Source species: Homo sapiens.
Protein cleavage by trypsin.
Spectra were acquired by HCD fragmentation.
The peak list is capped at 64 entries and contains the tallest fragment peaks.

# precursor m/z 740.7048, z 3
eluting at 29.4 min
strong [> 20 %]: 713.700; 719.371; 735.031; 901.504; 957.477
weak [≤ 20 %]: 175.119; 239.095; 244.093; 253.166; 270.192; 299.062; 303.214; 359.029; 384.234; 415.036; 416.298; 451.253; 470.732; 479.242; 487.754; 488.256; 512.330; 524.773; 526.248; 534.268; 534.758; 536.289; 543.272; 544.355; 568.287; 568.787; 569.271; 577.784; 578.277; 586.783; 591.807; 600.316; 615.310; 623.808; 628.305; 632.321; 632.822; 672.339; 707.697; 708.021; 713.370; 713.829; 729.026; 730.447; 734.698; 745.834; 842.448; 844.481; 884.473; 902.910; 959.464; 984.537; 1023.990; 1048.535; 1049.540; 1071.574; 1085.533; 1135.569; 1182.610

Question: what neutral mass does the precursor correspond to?
Computed: 2219.093 Da. Method: (m/z − 1.00728) × 3.

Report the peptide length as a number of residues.
Residues: 18.

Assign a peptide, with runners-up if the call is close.
LRNKSNEDQSM[Oxidation]GNWQIKR - almost certain

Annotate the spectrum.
{"y1": 175.119, "internal NE": 244.093, "b2-NH3": 253.166, "b2": 270.192, "y2": 303.214, "b3": 384.234, "y3": 416.298, "y7++": 451.253, "b8-NH3++": 470.732, "b8++": 479.242, "b4": 512.330, "y8++": 524.773, "b9-H2O++": 534.268, "b9-NH3++": 534.758, "y9-CH4SO++": 536.289, "b9++": 543.272, "y4": 544.355, "y9++": 568.287, "y9++ M+1": 568.787, "b10-H2O++": 577.784, "b10-NH3++": 578.277, "b10++": 586.783, "y10-CH4SO++": 600.316, "y10-NH3++": 623.808, "y10++": 632.321, "y10++ M+1": 632.822, "precursor-CH4SO+++": 719.371, "precursor-H2O+++": 734.698, "precursor-NH3+++": 735.031, "b13++": 745.834, "b7": 842.448, "y6": 844.481, "y7-NH3": 884.473, "y7": 901.504, "b15++": 902.910, "b8": 957.477, "y8-CH4SO": 984.537, "y8": 1048.535, "y8 M+1": 1049.540, "y9-CH4SO": 1071.574, "b9": 1085.533, "y9": 1135.569}

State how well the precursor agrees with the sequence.
The calculated m/z comes out at 740.7028, for an error of +2.7 ppm.

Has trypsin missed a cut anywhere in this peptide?
3 found, after R2, K4 and K17.

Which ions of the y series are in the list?
y1, y2, y3, y4, y6, y7, y8, y9 and y10.